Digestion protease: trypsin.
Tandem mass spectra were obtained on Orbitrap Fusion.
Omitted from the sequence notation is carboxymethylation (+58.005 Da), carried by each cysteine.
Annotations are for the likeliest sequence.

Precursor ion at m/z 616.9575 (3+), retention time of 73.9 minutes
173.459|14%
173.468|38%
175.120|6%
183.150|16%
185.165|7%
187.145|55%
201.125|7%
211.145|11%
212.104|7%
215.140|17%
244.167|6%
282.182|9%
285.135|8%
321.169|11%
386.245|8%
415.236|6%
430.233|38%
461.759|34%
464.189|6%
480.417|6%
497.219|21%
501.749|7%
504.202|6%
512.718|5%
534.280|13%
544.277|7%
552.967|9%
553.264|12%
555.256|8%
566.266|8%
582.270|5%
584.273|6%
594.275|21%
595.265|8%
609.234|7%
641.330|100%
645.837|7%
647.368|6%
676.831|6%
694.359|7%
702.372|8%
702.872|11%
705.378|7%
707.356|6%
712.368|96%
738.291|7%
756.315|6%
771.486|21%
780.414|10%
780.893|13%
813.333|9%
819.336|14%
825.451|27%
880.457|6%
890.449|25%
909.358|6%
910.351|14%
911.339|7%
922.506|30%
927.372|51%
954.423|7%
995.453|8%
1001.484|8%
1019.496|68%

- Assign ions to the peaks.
  430.23 = y_4, 544.28 = y_5, 641.33 = y_6, 321.17 = y_6(2+), 712.37 = y_7, 825.45 = y_8, 922.51 = y_9, 461.76 = y_9(2+), 694.36 = y_13(2+), 609.23 = b_5, 756.32 = b_6, 813.33 = b_7, 927.37 = b_8, 464.19 = b_8(2+), 512.72 = b_9(2+), 738.29 = b_6-H2O, 909.36 = b_8-H2O, 910.35 = b_8-NH3, 504.20 = b_9-NH3(2+), 183.15 = PL-CO internal, 211.15 = PL internal, 212.10 = NP internal, 282.18 = PLA internal

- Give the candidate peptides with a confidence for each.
  CKDGFFGNPLAPNPADK (confident)

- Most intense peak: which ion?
  For m/z 641.330, the assignment is y_6: the last 6 residues (PNPADK), charge 1+.

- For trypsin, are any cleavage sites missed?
  Missed sites: 1, after K2.